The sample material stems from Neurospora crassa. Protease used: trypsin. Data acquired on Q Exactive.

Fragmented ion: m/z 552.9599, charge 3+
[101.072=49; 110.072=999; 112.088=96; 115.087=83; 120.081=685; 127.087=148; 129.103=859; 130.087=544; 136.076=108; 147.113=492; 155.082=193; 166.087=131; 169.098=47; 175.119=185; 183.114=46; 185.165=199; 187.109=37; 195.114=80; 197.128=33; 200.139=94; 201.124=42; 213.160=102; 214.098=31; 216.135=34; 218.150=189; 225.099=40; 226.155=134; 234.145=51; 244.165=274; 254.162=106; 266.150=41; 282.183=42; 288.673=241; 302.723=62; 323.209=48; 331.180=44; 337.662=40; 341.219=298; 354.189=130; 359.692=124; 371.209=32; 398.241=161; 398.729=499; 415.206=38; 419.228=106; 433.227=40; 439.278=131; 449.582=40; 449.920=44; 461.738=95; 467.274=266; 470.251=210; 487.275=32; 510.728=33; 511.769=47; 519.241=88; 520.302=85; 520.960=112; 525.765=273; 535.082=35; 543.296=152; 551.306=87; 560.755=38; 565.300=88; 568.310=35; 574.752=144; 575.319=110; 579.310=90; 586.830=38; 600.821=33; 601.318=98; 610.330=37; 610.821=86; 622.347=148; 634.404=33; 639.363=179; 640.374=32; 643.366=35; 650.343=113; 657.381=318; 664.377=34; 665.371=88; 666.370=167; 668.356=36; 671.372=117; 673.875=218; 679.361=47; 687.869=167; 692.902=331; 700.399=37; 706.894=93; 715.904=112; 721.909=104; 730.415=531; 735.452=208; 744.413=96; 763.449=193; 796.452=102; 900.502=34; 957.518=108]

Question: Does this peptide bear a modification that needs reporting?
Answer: Yes; phosphorylation on S3.

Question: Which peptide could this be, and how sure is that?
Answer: VLS(+79.97)PVREPRPPMAK [confident, 99%]

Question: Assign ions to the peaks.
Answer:
112.09 → immonium R-NH3
129.10 → y1-H2O
130.09 → y1-NH3
147.11 → y1
185.17 → a2
200.14 → y2-H2O
201.12 → y2-NH3
213.16 → b2
218.15 → y2
282.18 → b3-H3PO4
331.18 → y3-H2O
398.73 → y7++
520.30 → precursor-H3PO4+++
543.30 → y5
579.31 → internal PRPPM
634.40 → b6-H3PO4
639.36 → y11++
650.34 → internal PRPPMA
671.37 → b12-H3PO4++
673.88 → y12-H3PO4++
706.89 → b13-H3PO4++
730.42 → y13-H3PO4++
763.45 → b7-H3PO4
796.45 → y7

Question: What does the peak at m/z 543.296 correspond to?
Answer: The ion y5 accounts for m/z 543.296: the last 5 residues (PPMAK), charge 1+.

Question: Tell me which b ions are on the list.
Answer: b2.